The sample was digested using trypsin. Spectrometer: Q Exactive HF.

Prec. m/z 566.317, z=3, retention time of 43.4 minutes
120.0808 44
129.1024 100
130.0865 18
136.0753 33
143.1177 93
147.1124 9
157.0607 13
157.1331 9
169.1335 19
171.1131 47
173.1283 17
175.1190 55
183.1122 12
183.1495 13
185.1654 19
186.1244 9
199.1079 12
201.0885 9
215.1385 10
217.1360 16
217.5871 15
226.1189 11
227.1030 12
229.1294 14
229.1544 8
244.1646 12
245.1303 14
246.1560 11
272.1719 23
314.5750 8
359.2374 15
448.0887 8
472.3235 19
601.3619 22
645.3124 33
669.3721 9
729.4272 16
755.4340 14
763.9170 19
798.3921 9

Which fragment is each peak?
143.1177 -> a2, 175.1190 -> y1, 171.1131 -> b2, 601.3619 -> y5, 472.3235 -> y4, 763.9170 -> y13(2+), 729.4272 -> y6, 359.2374 -> y3, 229.1294 -> y2-NH3, 246.1560 -> y2

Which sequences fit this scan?
AVVIRDGQEQEILAR (confidence 99%)

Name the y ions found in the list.
y1, y2, y3, y4, y5, y6 and y13.